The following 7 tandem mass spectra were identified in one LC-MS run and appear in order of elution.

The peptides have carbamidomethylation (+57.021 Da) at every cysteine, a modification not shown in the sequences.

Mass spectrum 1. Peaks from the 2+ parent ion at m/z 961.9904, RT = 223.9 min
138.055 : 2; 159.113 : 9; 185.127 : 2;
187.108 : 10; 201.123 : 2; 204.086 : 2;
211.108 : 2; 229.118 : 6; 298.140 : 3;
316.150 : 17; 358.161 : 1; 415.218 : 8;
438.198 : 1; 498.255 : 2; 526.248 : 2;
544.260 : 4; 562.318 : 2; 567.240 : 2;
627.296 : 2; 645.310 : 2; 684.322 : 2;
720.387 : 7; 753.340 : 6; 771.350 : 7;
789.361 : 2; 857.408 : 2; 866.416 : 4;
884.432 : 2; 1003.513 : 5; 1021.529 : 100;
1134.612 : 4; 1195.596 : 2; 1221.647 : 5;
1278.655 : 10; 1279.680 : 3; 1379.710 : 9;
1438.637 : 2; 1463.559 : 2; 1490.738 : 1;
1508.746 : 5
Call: SVEVETGSIPGFSANSTLK 0.99
PTMs: none | Calculated monoisotopic mass: 1921.9633 Da | Bond coverage: 10 of 18 | Precursor neutral mass: 1921.966 Da
Annotation:
138.055 : 2 <unknown>; 159.113 : 9 <a2>; 185.127 : 2 <unknown>;
187.108 : 10 <b2>; 201.123 : 2 <internal-SI>; 204.086 : 2 <unknown>;
211.108 : 2 <internal-VE-H2O>; 229.118 : 6 <internal-VE>; 298.140 : 3 <b3-H2O>;
316.150 : 17 <b3>; 358.161 : 1 <internal-EVE>; 415.218 : 8 <b4>;
438.198 : 1 <unknown>; 498.255 : 2 <unknown>; 526.248 : 2 <b5-H2O>;
544.260 : 4 <b5>; 562.318 : 2 <y5>; 567.240 : 2 <unknown>;
627.296 : 2 <b6-H2O>; 645.310 : 2 <b6>; 684.322 : 2 <b7-H2O>;
720.387 : 7 <y7>; 753.340 : 6 <unknown>; 771.350 : 7 <b8-H2O>;
789.361 : 2 <b8>; 857.408 : 2 <unknown>; 866.416 : 4 <unknown>;
884.432 : 2 <b9-H2O>; 1003.513 : 5 <y10-H2O>; 1021.529 : 100 <y10>;
1134.612 : 4 <y11>; 1195.596 : 2 <unknown>; 1221.647 : 5 <y12>;
1278.655 : 10 <y13>; 1279.680 : 3 <unknown>; 1379.710 : 9 <y14>;
1438.637 : 2 <unknown>; 1463.559 : 2 <unknown>; 1490.738 : 1 <y15-H2O>;
1508.746 : 5 <y15>

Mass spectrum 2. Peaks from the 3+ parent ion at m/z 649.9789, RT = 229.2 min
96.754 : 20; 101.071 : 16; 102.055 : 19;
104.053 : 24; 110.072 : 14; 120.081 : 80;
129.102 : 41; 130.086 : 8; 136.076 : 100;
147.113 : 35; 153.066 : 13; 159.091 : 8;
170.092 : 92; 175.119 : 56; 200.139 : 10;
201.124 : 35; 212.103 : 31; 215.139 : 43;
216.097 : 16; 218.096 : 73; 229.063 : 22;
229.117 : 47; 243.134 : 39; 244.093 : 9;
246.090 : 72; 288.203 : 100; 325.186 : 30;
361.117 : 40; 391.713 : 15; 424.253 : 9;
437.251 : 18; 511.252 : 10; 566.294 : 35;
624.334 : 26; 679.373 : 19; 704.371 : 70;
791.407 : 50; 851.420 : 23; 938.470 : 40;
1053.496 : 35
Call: VEAPNLVDDGSGDIEVYR 0.99
PTMs: none | Calculated monoisotopic mass: 1946.9222 Da | Bond coverage: 9 of 17 | Precursor neutral mass: 1946.915 Da
Annotation:
96.754 : 20 <unknown>; 101.071 : 16 <unknown>; 102.055 : 19 <immonium E>;
104.053 : 24 <unknown>; 110.072 : 14 <unknown>; 120.081 : 80 <unknown>;
129.102 : 41 <unknown>; 130.086 : 8 <unknown>; 136.076 : 100 <immonium Y>;
147.113 : 35 <unknown>; 153.066 : 13 <unknown>; 159.091 : 8 <unknown>;
170.092 : 92 <unknown>; 175.119 : 56 <y1>; 200.139 : 10 <unknown>;
201.124 : 35 <a2>; 212.103 : 31 <unknown>; 215.139 : 43 <unknown>;
216.097 : 16 <unknown>; 218.096 : 73 <unknown>; 229.063 : 22 <unknown>;
229.117 : 47 <b2>; 243.134 : 39 <unknown>; 244.093 : 9 <unknown>;
246.090 : 72 <unknown>; 288.203 : 100 <unknown>; 325.186 : 30 <internal-PNL>;
361.117 : 40 <unknown>; 391.713 : 15 <unknown>; 424.253 : 9 <internal-PNLV>;
437.251 : 18 <y3>; 511.252 : 10 <b5>; 566.294 : 35 <y4>;
624.334 : 26 <b6>; 679.373 : 19 <y5>; 704.371 : 70 <unknown>;
791.407 : 50 <unknown>; 851.420 : 23 <y7>; 938.470 : 40 <y8>;
1053.496 : 35 <unknown>
Probable second peptide in the scan: NMDFSPGFDIR, charge 2, m/z 649.80; its peaks: b2 = 246.090; y2 = 288.203; b3 = 361.117; y6 = 704.371; y7 = 791.407; y9 = 1053.496

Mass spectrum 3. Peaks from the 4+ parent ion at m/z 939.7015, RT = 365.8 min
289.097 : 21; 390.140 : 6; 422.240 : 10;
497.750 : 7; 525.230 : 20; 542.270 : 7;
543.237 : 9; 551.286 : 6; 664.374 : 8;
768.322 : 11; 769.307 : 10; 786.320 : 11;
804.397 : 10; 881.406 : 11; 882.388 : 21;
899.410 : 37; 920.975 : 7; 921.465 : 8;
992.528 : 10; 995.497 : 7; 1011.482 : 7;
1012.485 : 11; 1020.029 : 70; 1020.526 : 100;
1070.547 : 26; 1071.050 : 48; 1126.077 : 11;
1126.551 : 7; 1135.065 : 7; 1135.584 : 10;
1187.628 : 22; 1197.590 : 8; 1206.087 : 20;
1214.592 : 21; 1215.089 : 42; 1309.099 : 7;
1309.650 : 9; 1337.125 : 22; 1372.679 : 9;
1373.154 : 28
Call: EVANEGDALIAGGMCQTPTYLSGGNKETVQIEFQK 0.90
PTMs: only the fixed ones | Calculated monoisotopic mass: 3754.7818 Da | Bond coverage: 14 of 34 | Precursor neutral mass: 3754.777 Da
Annotation:
289.097 : 21 <internal-CQ>; 390.140 : 6 <unknown>; 422.240 : 10 <y3>;
497.750 : 7 <unknown>; 525.230 : 20 <b5-H2O>; 542.270 : 7 <unknown>;
543.237 : 9 <b5>; 551.286 : 6 <y4>; 664.374 : 8 <y5>;
768.322 : 11 <b8-H2O>; 769.307 : 10 <b8-NH3>; 786.320 : 11 <b8>;
804.397 : 10 <unknown>; 881.406 : 11 <b9-H2O>; 882.388 : 21 <b9-NH3>;
899.410 : 37 <b9>; 920.975 : 7 <y16^2+>; 921.465 : 8 <unknown>;
992.528 : 10 <y8>; 995.497 : 7 <unknown>; 1011.482 : 7 <unknown>;
1012.485 : 11 <b10>; 1020.029 : 70 <y18^2+>; 1020.526 : 100 <y18^2+ isotope>;
1070.547 : 26 <y19^2+>; 1071.050 : 48 <y19^2+ isotope>; 1126.077 : 11 <y20-NH3^2+>;
1126.551 : 7 <unknown>; 1135.065 : 7 <unknown>; 1135.584 : 10 <unknown>;
1187.628 : 22 <unknown>; 1197.590 : 8 <b13>; 1206.087 : 20 <y21-NH3^2+>;
1214.592 : 21 <y21^2+>; 1215.089 : 42 <y21^2+ isotope>; 1309.099 : 7 <b26-H2O^2+>;
1309.650 : 9 <unknown>; 1337.125 : 22 <y24^2+>; 1372.679 : 9 <y25^2+>;
1373.154 : 28 <unknown>

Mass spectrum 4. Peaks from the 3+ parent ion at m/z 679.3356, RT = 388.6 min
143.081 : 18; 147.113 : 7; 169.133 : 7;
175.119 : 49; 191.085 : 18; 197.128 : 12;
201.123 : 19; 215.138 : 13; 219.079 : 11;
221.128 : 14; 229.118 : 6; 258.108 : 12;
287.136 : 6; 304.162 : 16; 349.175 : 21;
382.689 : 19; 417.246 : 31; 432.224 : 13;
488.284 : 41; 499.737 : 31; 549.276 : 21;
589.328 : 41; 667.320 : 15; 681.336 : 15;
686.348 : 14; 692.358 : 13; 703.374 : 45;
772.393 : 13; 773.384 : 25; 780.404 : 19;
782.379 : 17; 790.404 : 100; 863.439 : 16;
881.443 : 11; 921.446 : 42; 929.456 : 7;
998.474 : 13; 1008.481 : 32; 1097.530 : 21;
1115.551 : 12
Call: VPFEHGLTFSMSNTALER 0.99
PTMs: none | Calculated monoisotopic mass: 2034.9833 Da | Bond coverage: 13 of 17 | Precursor neutral mass: 2034.985 Da
Annotation:
143.081 : 18 <unknown>; 147.113 : 7 <unknown>; 169.133 : 7 <a2>;
175.119 : 49 <y1>; 191.085 : 18 <internal-SM-CO>; 197.128 : 12 <b2>;
201.123 : 19 <unknown>; 215.138 : 13 <internal-LT>; 219.079 : 11 <internal-SM>;
221.128 : 14 <unknown>; 229.118 : 6 <unknown>; 258.108 : 12 <unknown>;
287.136 : 6 <y2-NH3>; 304.162 : 16 <y2>; 349.175 : 21 <unknown>;
382.689 : 19 <unknown>; 417.246 : 31 <y3>; 432.224 : 13 <b8-H2O^2+>;
488.284 : 41 <y4>; 499.737 : 31 <unknown>; 549.276 : 21 <b10-H2O^2+>;
589.328 : 41 <y5>; 667.320 : 15 <b6>; 681.336 : 15 <internal-PFEHGL>;
686.348 : 14 <y6-NH3>; 692.358 : 13 <unknown>; 703.374 : 45 <y6>;
772.393 : 13 <y7-H2O>; 773.384 : 25 <y7-NH3>; 780.404 : 19 <b7>;
782.379 : 17 <y14^2+>; 790.404 : 100 <y7>; 863.439 : 16 <b8-H2O>;
881.443 : 11 <unknown>; 921.446 : 42 <y8>; 929.456 : 7 <unknown>;
998.474 : 13 <unknown>; 1008.481 : 32 <y9>; 1097.530 : 21 <unknown>;
1115.551 : 12 <b10>

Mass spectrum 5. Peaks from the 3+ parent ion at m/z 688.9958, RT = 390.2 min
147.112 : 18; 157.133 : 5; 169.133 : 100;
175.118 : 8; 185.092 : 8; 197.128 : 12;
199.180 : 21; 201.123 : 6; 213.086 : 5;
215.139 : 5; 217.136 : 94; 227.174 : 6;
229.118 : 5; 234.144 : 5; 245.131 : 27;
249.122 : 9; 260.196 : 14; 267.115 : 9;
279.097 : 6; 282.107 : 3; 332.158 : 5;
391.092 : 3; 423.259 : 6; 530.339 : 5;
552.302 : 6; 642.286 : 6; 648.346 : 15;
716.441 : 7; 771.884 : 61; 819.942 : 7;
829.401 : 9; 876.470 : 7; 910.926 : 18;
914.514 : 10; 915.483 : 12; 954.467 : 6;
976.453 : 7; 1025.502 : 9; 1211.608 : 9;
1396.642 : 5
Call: IMYDPSFSVAMRDEYLK 0.99
PTMs: none | Calculated monoisotopic mass: 2063.9696 Da | Bond coverage: 11 of 16 | Precursor neutral mass: 2063.966 Da
Annotation:
147.112 : 18 <y1>; 157.133 : 5 <unknown>; 169.133 : 100 <unknown>;
175.118 : 8 <unknown>; 185.092 : 8 <internal-PS>; 197.128 : 12 <unknown>;
199.180 : 21 <unknown>; 201.123 : 6 <unknown>; 213.086 : 5 <internal-DP>;
215.139 : 5 <unknown>; 217.136 : 94 <a2>; 227.174 : 6 <unknown>;
229.118 : 5 <unknown>; 234.144 : 5 <unknown>; 245.131 : 27 <b2>;
249.122 : 9 <unknown>; 260.196 : 14 <y2>; 267.115 : 9 <unknown>;
279.097 : 6 <internal-YD>; 282.107 : 3 <unknown>; 332.158 : 5 <internal-PSF>;
391.092 : 3 <unknown>; 423.259 : 6 <y3>; 530.339 : 5 <unknown>;
552.302 : 6 <y4>; 642.286 : 6 <unknown>; 648.346 : 15 <unknown>;
716.441 : 7 <unknown>; 771.884 : 61 <y13^2+>; 819.942 : 7 <unknown>;
829.401 : 9 <y14^2+>; 876.470 : 7 <unknown>; 910.926 : 18 <y15^2+>;
914.514 : 10 <unknown>; 915.483 : 12 <unknown>; 954.467 : 6 <y7>;
976.453 : 7 <y16^2+>; 1025.502 : 9 <y8>; 1211.608 : 9 <y10>;
1396.642 : 5 <unknown>

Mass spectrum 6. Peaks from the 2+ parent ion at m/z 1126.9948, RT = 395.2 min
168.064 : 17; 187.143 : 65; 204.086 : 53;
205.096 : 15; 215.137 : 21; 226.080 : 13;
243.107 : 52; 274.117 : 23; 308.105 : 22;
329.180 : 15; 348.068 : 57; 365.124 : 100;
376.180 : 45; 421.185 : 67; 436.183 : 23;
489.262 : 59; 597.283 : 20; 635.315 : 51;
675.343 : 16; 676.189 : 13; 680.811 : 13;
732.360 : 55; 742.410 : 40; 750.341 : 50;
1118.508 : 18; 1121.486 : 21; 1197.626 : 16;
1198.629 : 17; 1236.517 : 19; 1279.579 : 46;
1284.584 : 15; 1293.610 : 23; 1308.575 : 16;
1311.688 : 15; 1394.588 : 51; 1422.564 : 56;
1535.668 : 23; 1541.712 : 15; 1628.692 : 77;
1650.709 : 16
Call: GFCFLSFDTEEAVDKACEK 0.90
PTMs: only the fixed ones | Calculated monoisotopic mass: 2251.9766 Da | Bond coverage: 8 of 18 | Precursor neutral mass: 2251.975 Da
Annotation:
168.064 : 17 <unknown>; 187.143 : 65 <unknown>; 204.086 : 53 <unknown>;
205.096 : 15 <b2>; 215.137 : 21 <unknown>; 226.080 : 13 <unknown>;
243.107 : 52 <unknown>; 274.117 : 23 <unknown>; 308.105 : 22 <unknown>;
329.180 : 15 <unknown>; 348.068 : 57 <unknown>; 365.124 : 100 <b3>;
376.180 : 45 <unknown>; 421.185 : 67 <internal-CFL>; 436.183 : 23 <y3>;
489.262 : 59 <unknown>; 597.283 : 20 <unknown>; 635.315 : 51 <y5>;
675.343 : 16 <unknown>; 676.189 : 13 <unknown>; 680.811 : 13 <unknown>;
732.360 : 55 <unknown>; 742.410 : 40 <unknown>; 750.341 : 50 <y6>;
1118.508 : 18 <unknown>; 1121.486 : 21 <unknown>; 1197.626 : 16 <unknown>;
1198.629 : 17 <unknown>; 1236.517 : 19 <unknown>; 1279.579 : 46 <y11>;
1284.584 : 15 <unknown>; 1293.610 : 23 <unknown>; 1308.575 : 16 <unknown>;
1311.688 : 15 <unknown>; 1394.588 : 51 <y12>; 1422.564 : 56 <unknown>;
1535.668 : 23 <unknown>; 1541.712 : 15 <unknown>; 1628.692 : 77 <y14>;
1650.709 : 16 <unknown>

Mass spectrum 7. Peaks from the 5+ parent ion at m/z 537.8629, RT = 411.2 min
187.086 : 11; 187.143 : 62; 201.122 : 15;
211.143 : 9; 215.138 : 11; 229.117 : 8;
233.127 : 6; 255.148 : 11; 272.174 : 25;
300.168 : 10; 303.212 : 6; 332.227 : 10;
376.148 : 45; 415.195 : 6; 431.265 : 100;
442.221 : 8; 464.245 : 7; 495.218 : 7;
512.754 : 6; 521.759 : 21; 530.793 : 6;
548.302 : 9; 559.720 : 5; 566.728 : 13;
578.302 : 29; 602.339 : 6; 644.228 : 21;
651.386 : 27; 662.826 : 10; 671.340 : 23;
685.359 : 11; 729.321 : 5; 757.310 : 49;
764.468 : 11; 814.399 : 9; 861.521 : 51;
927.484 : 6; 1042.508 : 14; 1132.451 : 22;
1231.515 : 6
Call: FDEHDIPYDVLWLDIEHTDGKK 0.99
PTMs: none | Calculated monoisotopic mass: 2684.2758 Da | Bond coverage: 12 of 21 | Precursor neutral mass: 2684.278 Da
Annotation:
187.086 : 11 <unknown>; 187.143 : 62 <unknown>; 201.122 : 15 <unknown>;
211.143 : 9 <unknown>; 215.138 : 11 <unknown>; 229.117 : 8 <unknown>;
233.127 : 6 <unknown>; 255.148 : 11 <unknown>; 272.174 : 25 <unknown>;
300.168 : 10 <unknown>; 303.212 : 6 <unknown>; 332.227 : 10 <y3>;
376.148 : 45 <internal-PYD>; 415.195 : 6 <internal-WLD>; 431.265 : 100 <unknown>;
442.221 : 8 <unknown>; 464.245 : 7 <y8^2+>; 495.218 : 7 <internal-EHDI>;
512.754 : 6 <y9-H2O^2+>; 521.759 : 21 <y9^2+>; 530.793 : 6 <unknown>;
548.302 : 9 <y5>; 559.720 : 5 <unknown>; 566.728 : 13 <b9^2+>;
578.302 : 29 <y10^2+>; 602.339 : 6 <unknown>; 644.228 : 21 <b5>;
651.386 : 27 <unknown>; 662.826 : 10 <y11-NH3^2+>; 671.340 : 23 <y11^2+>;
685.359 : 11 <y6>; 729.321 : 5 <a6>; 757.310 : 49 <b6>;
764.468 : 11 <unknown>; 814.399 : 9 <y7>; 861.521 : 51 <unknown>;
927.484 : 6 <y8>; 1042.508 : 14 <y9>; 1132.451 : 22 <b9>;
1231.515 : 6 <b10>

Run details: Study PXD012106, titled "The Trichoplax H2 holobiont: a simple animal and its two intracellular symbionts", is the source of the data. The sample was sourced from Trichoplax sp. H2. The sample: material: whole animals. Peptides were produced with trypsin as the protease. Mass spectrometer: Q Exactive. Fragmentation method: HCD.